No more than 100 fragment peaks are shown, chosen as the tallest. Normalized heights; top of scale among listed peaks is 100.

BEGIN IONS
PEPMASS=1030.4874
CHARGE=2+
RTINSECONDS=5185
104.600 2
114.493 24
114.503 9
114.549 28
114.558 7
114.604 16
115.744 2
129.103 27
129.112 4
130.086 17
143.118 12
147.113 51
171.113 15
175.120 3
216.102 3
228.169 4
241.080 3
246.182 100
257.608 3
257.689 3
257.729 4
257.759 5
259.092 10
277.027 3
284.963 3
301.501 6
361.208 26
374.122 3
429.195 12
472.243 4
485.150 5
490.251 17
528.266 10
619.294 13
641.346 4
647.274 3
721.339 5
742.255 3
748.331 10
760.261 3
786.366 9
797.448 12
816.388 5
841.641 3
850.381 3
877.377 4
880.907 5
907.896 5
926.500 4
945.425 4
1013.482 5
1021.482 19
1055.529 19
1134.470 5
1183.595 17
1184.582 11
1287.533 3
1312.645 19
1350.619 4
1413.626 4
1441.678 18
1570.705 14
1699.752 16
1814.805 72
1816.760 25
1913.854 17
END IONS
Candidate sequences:
1) AVEEVIREEQEEEEDVK 99%
Elemental formula: C85H138N22O37
Theoretical neutral mass: 2058.9593 Da
Intensity explained: 75%
Bond coverage: 15 of 16
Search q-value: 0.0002
Protein: Erythrocyte membrane protein band 4.1 like 2 (EPB41L2, A0A8V0XPT4)
Protein's organism: Gallus gallus
Measured neutral mass: 2058.960 Da
Order not fixed by the main ion series: A1-V2
Annotation:
246.182  y2+
1814.805  b15+
147.113  y1+
129.103  y1-H2O+
361.208  y3+
1312.645  b11+
1055.529  b9+
1021.482  precursor-H2O++
1441.678  b12+
1183.595  b10+
490.251  y4+
1913.854  b16+
130.086  y1-NH3+
1699.752  b14+
171.113  b2+
1570.705  b13+
619.294  y5+
143.118  a2+
797.448  b7+
429.195  b4+
528.266  b5+
259.092  internal-EE
748.331  y6+
1134.470  y9+
816.388  y13++
721.339  b12++
907.896  b15++
880.907  y14++
945.425  y15++
472.243  y4-H2O+
877.377  y7+
129.112  imm(R)
926.500  b8+
228.169  y2-H2O+
641.346  b6+
850.381  b14++
241.080  internal-EE-H2O

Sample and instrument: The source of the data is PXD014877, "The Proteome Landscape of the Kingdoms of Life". Experimental condition: organism: Gallus gallus; fraction: high-pH fraction 7. Peptides were produced with trypsin as the protease. The mass spectrometer used was Q Exactive, with HCD as the fragmentation method.